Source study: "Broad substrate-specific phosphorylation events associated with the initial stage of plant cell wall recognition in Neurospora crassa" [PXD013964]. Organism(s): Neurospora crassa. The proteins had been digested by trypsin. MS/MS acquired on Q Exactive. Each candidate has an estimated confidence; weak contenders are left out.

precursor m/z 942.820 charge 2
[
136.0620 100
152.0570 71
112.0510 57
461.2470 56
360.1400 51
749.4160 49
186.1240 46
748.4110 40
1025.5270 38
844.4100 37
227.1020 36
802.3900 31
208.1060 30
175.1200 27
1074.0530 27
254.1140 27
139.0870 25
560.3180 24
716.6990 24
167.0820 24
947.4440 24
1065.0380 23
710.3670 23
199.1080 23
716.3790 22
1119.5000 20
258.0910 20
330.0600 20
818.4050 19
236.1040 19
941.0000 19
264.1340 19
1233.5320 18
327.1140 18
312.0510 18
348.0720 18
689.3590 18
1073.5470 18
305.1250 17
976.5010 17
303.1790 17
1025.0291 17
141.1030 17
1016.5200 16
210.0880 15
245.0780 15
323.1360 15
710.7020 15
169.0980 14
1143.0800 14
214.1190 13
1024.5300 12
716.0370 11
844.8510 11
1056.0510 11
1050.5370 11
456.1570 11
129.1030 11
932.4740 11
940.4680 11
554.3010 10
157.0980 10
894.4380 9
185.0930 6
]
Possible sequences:
* S[+79.9663]MGS[+79.9663]ENGDEEEVGTGAR	very strong, 99%
Modifications: phosphorylation on S1 and phosphorylation on S4
Elemental formula: C65H107N21O38P2S
Theoretical neutral mass: 1883.6282 Da
Share of listed intensity explained: 16%
Cleavages seen: 9 of 16
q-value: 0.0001
Protein: DUF1776-domain-containing protein (NCU08354, Q7SGR1)
Residues: 485-501
Species: Neurospora crassa
Neutral mass: 1883.625 Da
Residues the ladder does not order: S1-E5, G7-D8, G13-T14, G15-A16
Identified fragments: 461.2470 y5, 175.1200 y1, 560.3180 y6, 947.4440 y9, 1119.5000 y11, 258.0910 b3-98, 818.4050 y8, 1233.5320 y12, 689.3590 y7, 303.1790 y3